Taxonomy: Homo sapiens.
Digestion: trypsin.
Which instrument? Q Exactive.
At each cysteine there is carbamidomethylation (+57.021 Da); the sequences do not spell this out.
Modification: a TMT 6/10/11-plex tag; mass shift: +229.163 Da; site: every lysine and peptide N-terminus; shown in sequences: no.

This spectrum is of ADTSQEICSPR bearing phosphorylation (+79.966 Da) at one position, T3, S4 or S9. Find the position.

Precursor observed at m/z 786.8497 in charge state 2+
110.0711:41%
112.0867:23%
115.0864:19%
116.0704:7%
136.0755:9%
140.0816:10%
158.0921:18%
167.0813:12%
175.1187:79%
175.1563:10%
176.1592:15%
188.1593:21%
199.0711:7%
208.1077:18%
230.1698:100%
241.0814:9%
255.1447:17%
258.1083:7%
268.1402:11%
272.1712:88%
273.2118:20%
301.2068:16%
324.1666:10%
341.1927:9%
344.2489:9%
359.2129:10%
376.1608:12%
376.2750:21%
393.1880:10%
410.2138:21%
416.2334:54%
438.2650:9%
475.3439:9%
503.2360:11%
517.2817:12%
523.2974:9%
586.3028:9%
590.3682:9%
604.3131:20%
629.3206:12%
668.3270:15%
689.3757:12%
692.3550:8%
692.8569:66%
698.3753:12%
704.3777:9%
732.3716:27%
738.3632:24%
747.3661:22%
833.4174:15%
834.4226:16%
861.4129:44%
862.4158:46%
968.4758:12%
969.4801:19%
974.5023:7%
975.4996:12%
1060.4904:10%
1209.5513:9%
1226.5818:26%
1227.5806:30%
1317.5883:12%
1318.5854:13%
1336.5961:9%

Localized to S9: ADTSQEICS[+79.9663]PR. Take b4+ at 604.3131, b5+ at 732.3716 and b6+ at 861.4129: this evidence fits S9 and not S4. Ion evidence (b4+ at 604.3131, b5+ at 732.3716 and b6+ at 861.4129) fits S9, not T3.

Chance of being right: 99%
Fragment matches:
| m/z | ion |
|---|---|
| 112.09 | immonium R-NH3 |
| 158.09 | y1-NH3+ |
| 175.12 | y1+ |
| 230.17 | tag ion |
| 255.14 | y2-NH3+ |
| 272.17 | y2+ |
| 273.21 | a1+ |
| 301.21 | b1+ |
| 341.19 | y3-H3PO4+ |
| 416.23 | b2+ |
| 517.28 | b3+ |
| 586.30 | b4-H2O+ |
| 604.31 | b4+ |
| 704.38 | a5+ |
| 732.37 | b5+ |
| 833.42 | a6+ |
| 861.41 | b6+ |
| 862.42 | b6+ 13C |
| 974.50 | b7+ |